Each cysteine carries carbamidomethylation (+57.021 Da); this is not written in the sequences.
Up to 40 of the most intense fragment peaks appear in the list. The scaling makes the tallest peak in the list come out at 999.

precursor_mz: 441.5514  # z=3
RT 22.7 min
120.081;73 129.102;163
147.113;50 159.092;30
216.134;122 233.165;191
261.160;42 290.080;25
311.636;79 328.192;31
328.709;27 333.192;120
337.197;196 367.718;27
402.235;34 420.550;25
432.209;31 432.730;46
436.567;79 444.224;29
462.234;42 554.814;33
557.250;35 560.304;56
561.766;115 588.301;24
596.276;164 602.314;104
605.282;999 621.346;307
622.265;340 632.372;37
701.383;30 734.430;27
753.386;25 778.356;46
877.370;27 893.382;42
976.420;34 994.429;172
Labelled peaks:
- 147.113: y1
- 333.192: y2
- 462.234: y3
- 622.265: y4
- 311.636: y4++
- 778.356: y6
- 893.382: y7
- 994.429: y8
- 561.766: y9++
- 605.282: y10++
- 602.314: b6
- 701.383: b7
- 129.102: y1-H2O
- 444.224: y3-H2O
- 976.420: y8-H2O
- 596.276: y10-H2O++
- 216.134: internal SK
- 290.080: internal CE
- 432.209: internal SKTD
- 159.092: immonium W
Top hit: ISKTDGVCEWK
ID confidence: near certain
Alternative assignments: n/a
Modifications: only the fixed ones
Chemical formula: C57H91N15O19S
Monoisotopic mass: 1321.6336 Da
Mass error: -1.0 ppm
Observed mass: 1321.632 Da
Order not shown by the fragments: none

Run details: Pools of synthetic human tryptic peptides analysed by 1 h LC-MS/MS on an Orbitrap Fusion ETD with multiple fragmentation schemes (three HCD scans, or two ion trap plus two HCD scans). Sample details: run type: standard. The data were collected using HCD fragmentation. Origin: chemical peptide synthesis.